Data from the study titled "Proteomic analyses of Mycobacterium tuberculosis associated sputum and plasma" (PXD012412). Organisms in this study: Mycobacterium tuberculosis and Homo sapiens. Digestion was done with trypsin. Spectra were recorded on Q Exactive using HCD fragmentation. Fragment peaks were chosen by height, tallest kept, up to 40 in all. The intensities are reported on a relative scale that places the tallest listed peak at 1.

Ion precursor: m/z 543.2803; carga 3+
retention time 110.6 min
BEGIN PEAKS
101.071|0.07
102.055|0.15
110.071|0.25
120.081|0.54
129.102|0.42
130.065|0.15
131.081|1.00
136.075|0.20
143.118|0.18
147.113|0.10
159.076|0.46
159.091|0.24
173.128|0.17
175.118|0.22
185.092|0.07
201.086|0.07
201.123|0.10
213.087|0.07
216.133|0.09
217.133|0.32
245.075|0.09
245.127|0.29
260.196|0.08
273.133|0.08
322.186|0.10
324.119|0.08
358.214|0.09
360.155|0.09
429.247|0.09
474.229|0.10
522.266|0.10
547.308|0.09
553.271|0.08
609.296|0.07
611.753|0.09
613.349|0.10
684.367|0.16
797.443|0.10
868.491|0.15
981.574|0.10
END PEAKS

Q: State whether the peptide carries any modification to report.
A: Negative.

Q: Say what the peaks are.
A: 260.196 [y2], 547.308 [y5], 684.367 [y6], 797.443 [y7], 868.491 [y8], 981.574 [y9], 613.349 [y11^2+], 159.076 [b2], 131.081 [a2], 185.092 [internal-DP-28], 201.086 [internal-AE], 213.087 [internal-DP], 216.133 [internal-SK], 217.133 [internal-PF-28], 245.075 [internal-ED], 245.127 [internal-PF], 322.186 [internal-AIH], 358.214 [internal-PFI], 360.155 [internal-DPF], 429.247 [internal-PFIA], 102.055 [Imm-E], 110.071 [Imm-H], 120.081 [Imm-F]

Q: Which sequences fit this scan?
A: SAEDPFIAIHAESKL
Reliability: confident, 99%

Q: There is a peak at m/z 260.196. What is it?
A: At m/z 260.196 the ion is y2, which denotes the last 2 residues (KL), charge 1+.

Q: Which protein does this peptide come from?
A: Pancreatic alpha-amylase (AMY2A, P04746, Homo sapiens), residues 497 to 511; number of other genes with the same peptide: 2.